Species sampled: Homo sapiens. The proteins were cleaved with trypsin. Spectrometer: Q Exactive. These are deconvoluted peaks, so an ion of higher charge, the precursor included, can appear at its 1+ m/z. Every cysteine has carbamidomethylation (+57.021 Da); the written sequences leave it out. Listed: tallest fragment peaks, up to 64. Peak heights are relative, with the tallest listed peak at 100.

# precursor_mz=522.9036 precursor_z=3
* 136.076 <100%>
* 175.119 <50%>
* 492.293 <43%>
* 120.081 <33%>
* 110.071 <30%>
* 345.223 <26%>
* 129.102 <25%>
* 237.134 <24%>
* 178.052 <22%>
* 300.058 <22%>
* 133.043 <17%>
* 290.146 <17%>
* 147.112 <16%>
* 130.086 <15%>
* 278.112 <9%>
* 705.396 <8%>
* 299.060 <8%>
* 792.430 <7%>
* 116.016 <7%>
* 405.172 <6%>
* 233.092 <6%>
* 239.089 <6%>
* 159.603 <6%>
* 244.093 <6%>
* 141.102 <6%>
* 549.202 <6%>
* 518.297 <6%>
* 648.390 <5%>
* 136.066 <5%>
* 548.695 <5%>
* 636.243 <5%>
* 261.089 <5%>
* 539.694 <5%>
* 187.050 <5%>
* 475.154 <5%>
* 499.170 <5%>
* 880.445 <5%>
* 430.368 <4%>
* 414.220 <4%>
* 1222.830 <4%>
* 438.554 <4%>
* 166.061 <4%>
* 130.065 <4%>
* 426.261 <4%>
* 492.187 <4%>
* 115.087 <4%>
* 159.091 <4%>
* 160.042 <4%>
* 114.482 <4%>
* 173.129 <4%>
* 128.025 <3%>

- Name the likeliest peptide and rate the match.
  QDACQGDSGGVFAVR
ID confidence: confident, 99%

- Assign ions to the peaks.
  y1 175.119, y3 345.223, y4 492.293, y6 648.390, y7 705.396, y8 792.430, b2 244.093, b4 475.154, imm F 120.081, imm C(cam) 133.043

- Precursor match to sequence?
  m/z calculated: 522.9037. Resulting error: -0.2 ppm.

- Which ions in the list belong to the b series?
  b2 and b4.

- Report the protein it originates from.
  Complement C1r subcomponent (C1R, P00736), residues 647 to 661.

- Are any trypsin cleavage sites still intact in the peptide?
  Missed sites: 0.